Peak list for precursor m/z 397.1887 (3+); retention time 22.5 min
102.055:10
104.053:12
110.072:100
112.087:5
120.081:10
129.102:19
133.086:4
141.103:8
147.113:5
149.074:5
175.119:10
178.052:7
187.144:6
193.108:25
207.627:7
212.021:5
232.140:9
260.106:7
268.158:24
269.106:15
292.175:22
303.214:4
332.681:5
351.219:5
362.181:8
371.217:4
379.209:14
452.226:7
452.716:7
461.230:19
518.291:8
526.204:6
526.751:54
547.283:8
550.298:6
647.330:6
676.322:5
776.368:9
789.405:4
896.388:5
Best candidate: HMQEEFRGR 0.99
Matched intensity: 64%; Backbone bonds with an ion: 6 of 8; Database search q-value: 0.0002; Protein match: GPI ethanolamine phosphate transferase 3, catalytic subunit (PIGO, Q8TEQ8); Residues: 803-811; Taxon: Homo sapiens; Observed mass: 1188.544 Da; Order not shown by the fragments: Q3-E4, F6-R7
Peak labels:
mz,ion
175.119,y1 +R
232.140,y2 +G
268.158,y4²⁺ +FR
332.681,y5²⁺ +E
461.230,y7²⁺ +QE
526.751,y8²⁺ +M
269.106,b2 +HM
526.204,b4 +QE
371.217,y3-NH3
647.330,y5-NH3
776.368,y6-NH3
452.226,y7-H2O²⁺
452.716,y7-NH3²⁺
260.106,internal MQ
102.055,Imm-E
104.053,Imm-M
110.072,Imm-H
112.087,Imm-R-NH3
120.081,Imm-F

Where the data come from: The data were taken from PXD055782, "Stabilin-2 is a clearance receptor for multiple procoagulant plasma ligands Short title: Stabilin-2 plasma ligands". The origin of the sample is Homo sapiens. The sample: material: cultured cells incubated with human plasma; treatment: human plasma and biotin (TurboID proximity labeling); extract: streptavidin pull-down of biotinylated proteins. Enzyme used for proteolysis: trypsin. The instrument was Q Exactive, and the fragmentation method was HCD.